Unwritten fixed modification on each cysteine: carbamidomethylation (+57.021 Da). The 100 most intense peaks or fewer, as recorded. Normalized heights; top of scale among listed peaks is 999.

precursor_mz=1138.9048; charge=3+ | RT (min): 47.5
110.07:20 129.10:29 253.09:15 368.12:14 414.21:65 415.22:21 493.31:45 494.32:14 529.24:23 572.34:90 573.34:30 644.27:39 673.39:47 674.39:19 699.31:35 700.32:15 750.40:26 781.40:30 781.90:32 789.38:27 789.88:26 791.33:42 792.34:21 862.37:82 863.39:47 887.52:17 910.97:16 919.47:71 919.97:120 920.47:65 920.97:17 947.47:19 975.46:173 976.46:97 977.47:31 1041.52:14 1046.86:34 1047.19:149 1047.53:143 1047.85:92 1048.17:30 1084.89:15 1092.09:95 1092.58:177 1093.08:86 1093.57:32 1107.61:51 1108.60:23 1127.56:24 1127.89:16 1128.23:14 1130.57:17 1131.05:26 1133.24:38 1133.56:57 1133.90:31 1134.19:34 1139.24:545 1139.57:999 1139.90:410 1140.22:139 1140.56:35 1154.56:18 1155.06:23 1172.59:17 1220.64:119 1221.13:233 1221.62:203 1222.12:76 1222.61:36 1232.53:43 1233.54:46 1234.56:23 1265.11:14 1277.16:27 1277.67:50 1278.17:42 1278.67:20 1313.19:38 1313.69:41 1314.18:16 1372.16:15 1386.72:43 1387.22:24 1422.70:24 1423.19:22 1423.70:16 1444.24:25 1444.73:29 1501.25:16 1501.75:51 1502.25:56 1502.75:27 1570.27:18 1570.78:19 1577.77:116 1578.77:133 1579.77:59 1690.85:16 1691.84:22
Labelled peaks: 110.07 imm(H), 129.10 y1-H2O, 253.09 int. HD, 368.12 int. HDD, 414.21 b3, 415.22 b3 M+1, 493.31 int. PPGLK, 494.32 int. PPGLK M+1, 529.24 b4, 572.34 y5, 573.34 y5 M+1, 644.27 b5, 673.39 y6, 674.39 y6 M+1, 789.38 y14++, 789.88 y14++ M+1, 791.33 b6, 792.34 b6 M+1, 862.37 b7, 887.52 y8, 910.97 b16-NH3++, 919.47 b16++, 919.97 b16++ M+1, 920.47 b16++ M+2, 920.97 b16++ M+3, 947.47 a8, 975.46 b8, 976.46 b8 M+1, 977.47 b8 M+2, 1046.86 y28+++, 1092.09 y20++, 1092.58 y20++ M+1, 1093.08 y20++ M+2, 1107.61 y10, 1133.24 precursor-NH3+++, 1133.56 precursor-NH3+++ M+1, 1133.90 precursor-NH3+++ M+2, 1154.56 b20++, 1155.06 b20++ M+1, 1220.64 y22++, 1232.53 b10, 1233.54 b10 M+1, 1234.56 b10 M+2, 1277.16 y23++, 1277.67 y23++ M+1, 1278.17 y23++ M+2, 1278.67 y23++ M+3, 1501.25 y27++, 1501.75 y27++ M+1, 1502.25 y27++ M+2, 1502.75 y27++ M+3, 1577.77 y14, 1578.77 y14 M+1, 1579.77 y14 M+2, 1690.85 y15, 1691.84 y15 M+1
Proposed peptides:
1. YLHDDFALPCPPGLKIPEEDGYTITPNTLK, probability 99%
PTMs: only the fixed ones | Formula: C156H236N36O48S | Bonds covered: 14 of 29 | Observed mass: 3413.693 Da | Residues the ladder does not order: Y1-L2, P9-C10, P11-K15, P17-D20, G21-Y22, T23-I24, P26-K30

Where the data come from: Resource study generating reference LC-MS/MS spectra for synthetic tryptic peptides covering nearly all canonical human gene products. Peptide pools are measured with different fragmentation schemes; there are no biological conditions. The sample: run type: standard. The technique used to fragment the peptides was HCD. The peptides are synthetic standards.